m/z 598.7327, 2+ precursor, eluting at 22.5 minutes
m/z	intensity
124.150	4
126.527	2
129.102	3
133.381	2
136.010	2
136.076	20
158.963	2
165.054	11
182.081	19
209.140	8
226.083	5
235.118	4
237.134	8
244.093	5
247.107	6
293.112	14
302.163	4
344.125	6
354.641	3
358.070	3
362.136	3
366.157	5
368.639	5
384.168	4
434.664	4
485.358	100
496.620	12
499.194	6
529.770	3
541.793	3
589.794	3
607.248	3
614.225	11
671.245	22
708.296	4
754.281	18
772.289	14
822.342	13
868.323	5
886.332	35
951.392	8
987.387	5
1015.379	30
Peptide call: HVM[+15.9949]DDGTNEY (0.99)
Modified residues: oxidation on M3 | Calculated mass: 1195.4452 Da | Mass error: +4.7 ppm | Bonds covered: 8 of 9 | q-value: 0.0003 | Residues the ladder does not order: H1-V2
Annotation: 886.332 = b8, 1015.379 = b9, 671.245 = b6, 136.076 = imm(Y), 182.081 = y1, 754.281 = b7-H2O, 772.289 = b7, 293.112 = y2-H2O, 822.342 = b8-CH4SO, 614.225 = b5, 209.140 = a2, 237.134 = b2, 499.194 = b4, 987.387 = a9, 226.083 = internal NE-H2O, 244.093 = internal NE, 366.157 = b3-H2O, 868.323 = b8-H2O, 708.296 = b7-CH4SO, 384.168 = b3, 434.664 = b8-H2O^2+, 362.136 = internal VM[+15.9949]D, 607.248 = b6-CH4SO

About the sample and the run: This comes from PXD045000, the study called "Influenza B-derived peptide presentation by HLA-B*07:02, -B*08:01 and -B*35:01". This sample is of Homo sapiens origin. The peptides were measured without protease digestion. Acquisition instrument: Q Exactive.